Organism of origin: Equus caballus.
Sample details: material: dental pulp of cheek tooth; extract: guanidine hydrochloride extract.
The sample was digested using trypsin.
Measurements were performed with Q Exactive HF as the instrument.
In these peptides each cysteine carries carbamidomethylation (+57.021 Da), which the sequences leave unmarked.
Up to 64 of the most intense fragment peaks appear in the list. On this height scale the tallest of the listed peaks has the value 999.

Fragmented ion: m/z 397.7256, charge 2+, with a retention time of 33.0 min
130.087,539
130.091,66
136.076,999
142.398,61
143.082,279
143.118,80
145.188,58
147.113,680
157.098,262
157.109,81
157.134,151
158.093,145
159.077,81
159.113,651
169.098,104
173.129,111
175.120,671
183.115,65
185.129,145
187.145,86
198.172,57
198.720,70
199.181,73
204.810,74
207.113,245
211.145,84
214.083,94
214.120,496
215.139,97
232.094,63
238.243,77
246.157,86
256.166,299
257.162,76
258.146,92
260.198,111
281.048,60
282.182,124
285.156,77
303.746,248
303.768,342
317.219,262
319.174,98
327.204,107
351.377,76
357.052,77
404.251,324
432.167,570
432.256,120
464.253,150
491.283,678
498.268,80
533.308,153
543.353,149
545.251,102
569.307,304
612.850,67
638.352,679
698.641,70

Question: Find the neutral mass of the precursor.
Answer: Multiplying (m/z − 1.00728) by 2 gives a neutral mass of 793.437 Da.

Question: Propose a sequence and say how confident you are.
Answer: GVFSSGLK (prob. 0.99)

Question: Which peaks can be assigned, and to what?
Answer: {"147.113": "y1", "260.198": "y2", "317.219": "y3", "404.251": "y4", "491.283": "y5", "638.352": "y6", "157.098": "b2", "130.087": "y1-NH3", "214.083": "internal SSG-H2O", "232.094": "internal SSG", "258.146": "internal SGL"}
Probable second peptide in the scan: RCDIITISGR/3 at m/z 397.55, with y1 175.120, y3 319.174, b3 432.167, y4 432.256, y5 533.308, b4 545.251